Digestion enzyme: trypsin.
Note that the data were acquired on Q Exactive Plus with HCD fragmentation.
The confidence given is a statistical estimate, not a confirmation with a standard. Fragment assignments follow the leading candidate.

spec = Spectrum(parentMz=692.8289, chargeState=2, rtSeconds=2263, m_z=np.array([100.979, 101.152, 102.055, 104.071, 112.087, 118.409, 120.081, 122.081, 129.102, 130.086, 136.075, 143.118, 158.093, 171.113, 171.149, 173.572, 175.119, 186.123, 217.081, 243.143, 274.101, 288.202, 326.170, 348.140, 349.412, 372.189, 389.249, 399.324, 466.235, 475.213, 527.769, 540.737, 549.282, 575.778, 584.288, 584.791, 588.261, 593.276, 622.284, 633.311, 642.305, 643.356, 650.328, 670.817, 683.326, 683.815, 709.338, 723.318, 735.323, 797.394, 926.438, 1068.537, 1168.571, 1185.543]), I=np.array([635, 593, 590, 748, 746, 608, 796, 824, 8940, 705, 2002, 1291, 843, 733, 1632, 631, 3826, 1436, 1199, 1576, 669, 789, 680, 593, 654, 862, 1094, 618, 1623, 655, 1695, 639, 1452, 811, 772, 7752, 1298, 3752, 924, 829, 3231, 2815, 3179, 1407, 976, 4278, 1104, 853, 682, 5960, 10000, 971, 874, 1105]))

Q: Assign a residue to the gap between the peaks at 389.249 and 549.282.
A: Measured gap 160.033 versus residue mass 160.031: a match to cysteine (C) with carbamidomethylation.

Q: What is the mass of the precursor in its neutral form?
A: Computed: 1383.643 Da. Method: (m/z − 1.00728) × 2.

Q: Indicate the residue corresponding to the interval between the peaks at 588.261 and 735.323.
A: gap=147.062; residue=phenylalanine (F); residue mass=147.068

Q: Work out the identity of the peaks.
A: 175.119 y1; 288.202 y2; 389.249 y3; 549.282 y4; 650.328 y5; 797.394 y6; 926.438 y7; 527.769 y8(2+); 1168.571 y10; 584.791 y10(2+); 642.305 y11(2+); 217.081 b2; 274.101 b3; 588.261 b6; 735.323 b7; 158.093 y1-NH3; 683.815 precursor-H2O(2+); 186.123 int(GK); 243.143 int(GGK); 372.189 int(GGKE); 102.055 imm E; 112.087 imm R-NH3; 120.081 imm F

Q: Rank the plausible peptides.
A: TDGGKEFTC(+57.02)TLR
Confidence: 99%

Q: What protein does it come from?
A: aconitate hydratase (AXG93_1409s1050, A0A176WHX0), residues 1095 to 1106.

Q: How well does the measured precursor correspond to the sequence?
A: Calculated m/z 692.8299 implies an error of -1.5 ppm.